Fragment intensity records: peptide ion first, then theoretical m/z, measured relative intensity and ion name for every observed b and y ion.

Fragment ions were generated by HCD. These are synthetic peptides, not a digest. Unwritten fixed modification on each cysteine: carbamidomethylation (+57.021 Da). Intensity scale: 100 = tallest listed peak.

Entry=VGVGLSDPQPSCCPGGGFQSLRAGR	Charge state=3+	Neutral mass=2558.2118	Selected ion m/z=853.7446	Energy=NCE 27
157.097 ... 4 "b2",
175.119 ... 1 "y1",
230.143 ... 1 "y4++",
256.166 ... 3 "b3",
303.178 ... 1 "y3",
313.187 ... 5 "b4",
330.201 ... 1 "y6++",
426.271 ... 6 "b5",
513.303 ... 1 "b6",
553.297 ... 1 "y11++",
601.823 ... 5 "y12++",
628.330 ... 9 "b7",
681.838 ... 2 "y13++",
761.854 ... 1 "y14++",
805.370 ... 2 "y15++",
853.441 ... 8 "b9",
853.896 ... 45 "y16++",
917.925 ... 3 "y17++",
966.452 ... 100 "y18++",
1023.965 ... 13 "y19++",
1067.481 ... 28 "y20++",
1124.023 ... 5 "y21++",
1152.534 ... 15 "y22++",
1202.068 ... 1 "y23++",
1230.579 ... 2 "y24++"
$$$$

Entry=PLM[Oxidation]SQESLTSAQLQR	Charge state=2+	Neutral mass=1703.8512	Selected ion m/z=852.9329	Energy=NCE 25
175.119 ... 33 "y1",
211.144 ... 23 "b2",
303.178 ... 16 "y2",
358.180 ... 61 "b3",
416.262 ... 23 "y3",
445.212 ... 17 "b4",
573.270 ... 13 "b5",
615.357 ... 20 "y5",
702.389 ... 37 "y6",
747.865 ... 24 "y13++",
803.437 ... 81 "y7",
804.406 ... 17 "y14++",
916.521 ... 35 "y8",
1003.553 ... 100 "y9",
1132.596 ... 63 "y10",
1347.686 ... 64 "y12"
$$$$

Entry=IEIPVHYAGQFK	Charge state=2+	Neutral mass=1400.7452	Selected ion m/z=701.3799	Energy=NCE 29
147.113 ... 21 "y1",
243.134 ... 100 "b2",
294.181 ... 7 "y2",
356.218 ... 11 "b3",
425.714 ... 22 "y7++",
475.248 ... 6 "y8++",
479.261 ... 4 "y4",
523.775 ... 68 "y9++",
550.298 ... 14 "y5",
580.317 ... 29 "y10++",
644.838 ... 4 "y11++",
713.362 ... 20 "y6",
850.421 ... 22 "y7",
949.489 ... 7 "y8",
1046.542 ... 71 "y9",
1108.579 ... 6 "b10"
$$$$

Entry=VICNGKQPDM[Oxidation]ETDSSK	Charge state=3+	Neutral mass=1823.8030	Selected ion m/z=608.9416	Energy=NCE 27
147.113 ... 1 "y1",
213.160 ... 16 "b2",
234.145 ... 1 "y2",
321.177 ... 4 "y3",
373.190 ... 5 "b3",
407.168 ... 1 "y7++",
436.204 ... 1 "y4",
464.682 ... 1 "y8++",
487.233 ... 1 "b4",
506.748 ... 1 "b9++",
513.208 ... 7 "y9++",
537.251 ... 2 "y5",
544.255 ... 1 "b5",
577.237 ... 1 "y10++",
641.285 ... 3 "y11++",
666.294 ... 2 "y6",
669.796 ... 12 "y12++",
672.350 ... 1 "b6",
695.310 ... 1 "b12++",
726.817 ... 25 "y13++",
752.824 ... 1 "b13++",
800.408 ... 2 "b7",
806.833 ... 100 "y14++",
813.329 ... 4 "y7",
863.375 ... 7 "y15++",
928.356 ... 1 "y8",
1012.488 ... 1 "b9",
1025.409 ... 15 "y9",
1153.468 ... 3 "y10",
1281.563 ... 1 "y11",
1338.584 ... 1 "y12"
$$$$

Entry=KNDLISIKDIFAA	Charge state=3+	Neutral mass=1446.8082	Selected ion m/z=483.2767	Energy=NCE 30
161.092 ... 100 "y2",
358.172 ... 11 "b3",
471.256 ... 48 "b4",
514.293 ... 56 "b9++",
570.835 ... 83 "b10++",
584.340 ... 72 "b5",
644.369 ... 38 "b11++",
664.366 ... 10 "y6",
671.372 ... 22 "b6",
679.888 ... 15 "b12++",
784.456 ... 43 "b7",
864.483 ... 10 "y8",
1027.578 ... 12 "b9"
$$$$

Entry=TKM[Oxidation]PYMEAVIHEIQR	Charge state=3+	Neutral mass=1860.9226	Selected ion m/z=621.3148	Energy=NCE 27
175.119 ... 22 "y1",
230.150 ... 40 "b2",
303.178 ... 5 "y2",
341.685 ... 10 "y5++",
377.185 ... 21 "b3",
483.280 ... 5 "y8++",
545.304 ... 7 "y4",
590.791 ... 5 "b10++",
613.322 ... 9 "y10++",
659.320 ... 5 "b11++",
682.363 ... 23 "y5",
694.853 ... 16 "y11++",
743.380 ... 100 "y12++",
780.383 ... 6 "b13++",
795.447 ... 10 "y6",
816.897 ... 56 "y13++",
880.945 ... 9 "y14++",
894.516 ... 5 "y7",
965.553 ... 5 "y8",
968.422 ... 5 "b8",
1067.490 ... 5 "b9",
1094.595 ... 8 "y9",
1225.636 ... 5 "y10"
$$$$

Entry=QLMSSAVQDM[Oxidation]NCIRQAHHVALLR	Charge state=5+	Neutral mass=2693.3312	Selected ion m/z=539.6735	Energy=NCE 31
175.119 ... 11 "y1",
242.150 ... 10 "b2",
354.729 ... 32 "y6++",
373.190 ... 3 "b3",
423.259 ... 7 "y7++",
472.324 ... 25 "y4",
491.945 ... 3 "y12+++",
529.960 ... 9 "y13+++",
547.254 ... 5 "b5",
571.393 ... 23 "y5",
578.972 ... 22 "y14+++",
617.314 ... 88 "y15+++",
618.292 ... 48 "b6",
660.000 ... 100 "y16+++",
693.023 ... 13 "y17+++",
708.452 ... 17 "y6",
794.436 ... 5 "y13++"
$$$$

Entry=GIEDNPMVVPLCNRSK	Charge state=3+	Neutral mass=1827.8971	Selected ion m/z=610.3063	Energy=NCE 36
147.113 ... 4 "y1",
171.113 ... 15 "b2",
300.155 ... 1 "b3",
437.732 ... 17 "y7++",
487.266 ... 5 "y8++",
504.289 ... 1 "y4",
536.800 ... 1 "y9++",
626.278 ... 1 "b6",
650.847 ... 7 "y11++",
664.320 ... 9 "y5",
707.868 ... 1 "y12++",
765.382 ... 1 "y13++",
777.404 ... 7 "y6",
874.456 ... 100 "y7",
973.525 ... 30 "y8",
1072.593 ... 16 "y9",
1203.634 ... 4 "y10",
1300.686 ... 5 "y11"
$$$$

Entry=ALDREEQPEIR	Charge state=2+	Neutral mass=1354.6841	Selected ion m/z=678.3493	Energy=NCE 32
175.119 ... 40 "y1",
185.128 ... 9 "b2",
288.203 ... 100 "y2",
300.155 ... 4 "b3",
421.704 ... 2 "b7++",
456.257 ... 10 "b4",
470.230 ... 3 "b8++",
514.298 ... 26 "y4",
528.775 ... 62 "y8++",
534.751 ... 2 "b9++",
585.299 ... 5 "b5",
586.289 ... 5 "y9++",
591.293 ... 3 "b10++",
642.357 ... 25 "y5",
642.831 ... 2 "y10++",
714.342 ... 26 "b6",
771.400 ... 15 "y6",
842.400 ... 36 "b7",
900.442 ... 19 "y7",
1068.496 ... 89 "b9",
1181.580 ... 10 "b10"
$$$$

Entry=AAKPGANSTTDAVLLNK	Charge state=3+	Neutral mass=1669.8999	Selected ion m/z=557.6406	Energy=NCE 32
131.081 ... 2 "y2++",
143.081 ... 36 "b2",
147.113 ... 25 "y1",
244.166 ... 2 "y4++",
248.648 ... 1 "b6++",
261.156 ... 94 "y2",
271.176 ... 13 "b3",
293.700 ... 4 "y5++",
305.669 ... 14 "b7++",
329.218 ... 1 "y6++",
349.185 ... 12 "b8++",
374.240 ... 75 "y3",
386.732 ... 1 "y7++",
399.709 ... 1 "b9++",
425.251 ... 4 "b5",
487.324 ... 100 "y4",
496.288 ... 21 "b6",
507.746 ... 7 "b11++",
531.295 ... 2 "y10++",
543.265 ... 4 "b12++",
586.392 ... 58 "y5",
592.799 ... 1 "b13++",
610.331 ... 33 "b7",
649.341 ... 2 "b14++",
657.429 ... 55 "y6",
697.363 ... 21 "b8",
700.873 ... 12 "y14++",
764.920 ... 11 "y15++",
772.456 ... 71 "y7",
798.410 ... 9 "b9",
800.439 ... 4 "y16++",
873.504 ... 71 "y8",
899.458 ... 2 "b10",
974.552 ... 10 "y9",
1014.485 ... 7 "b11",
1061.584 ... 3 "y10",
1085.522 ... 6 "b12",
1184.591 ... 3 "b13",
1297.675 ... 1 "b14"
$$$$

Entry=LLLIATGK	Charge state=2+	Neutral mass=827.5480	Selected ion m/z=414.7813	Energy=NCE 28
147.113 ... 1 "y1",
204.134 ... 6 "y2",
227.175 ... 41 "b2",
301.697 ... 2 "y6++",
305.182 ... 13 "y3",
340.259 ... 6 "b3",
376.219 ... 24 "y4",
453.344 ... 1 "b4",
489.303 ... 28 "y5",
602.387 ... 100 "y6",
715.471 ... 20 "y7"
$$$$

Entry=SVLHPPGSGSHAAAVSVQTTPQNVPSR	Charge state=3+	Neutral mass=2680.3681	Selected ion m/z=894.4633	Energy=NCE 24
175.119 ... 11 "y1",
187.108 ... 10 "b2",
359.204 ... 86 "y3",
399.217 ... 10 "y7++",
437.251 ... 51 "b4",
528.765 ... 19 "b11++",
564.283 ... 25 "b12++",
564.294 ... 25 "y10++",
599.802 ... 36 "b13++",
635.320 ... 91 "b14++",
684.855 ... 62 "b15++",
728.371 ... 34 "b16++",
777.905 ... 23 "b17++",
777.915 ... 23 "y15++",
797.426 ... 100 "y7",
841.934 ... 53 "b18++",
892.458 ... 66 "b19++",
898.474 ... 37 "y8",
925.479 ... 14 "y18++",
942.982 ... 28 "b20++",
999.522 ... 74 "y9",
1112.559 ... 26 "b23++",
1123.070 ... 58 "y23++",
1127.559 ... 58 "b12",
1127.580 ... 58 "y10",
1162.093 ... 25 "b24++",
1226.649 ... 13 "y11",
1313.681 ... 54 "y12",
1412.749 ... 11 "y13",
1455.734 ... 8 "b16",
1554.823 ... 10 "y15"
$$$$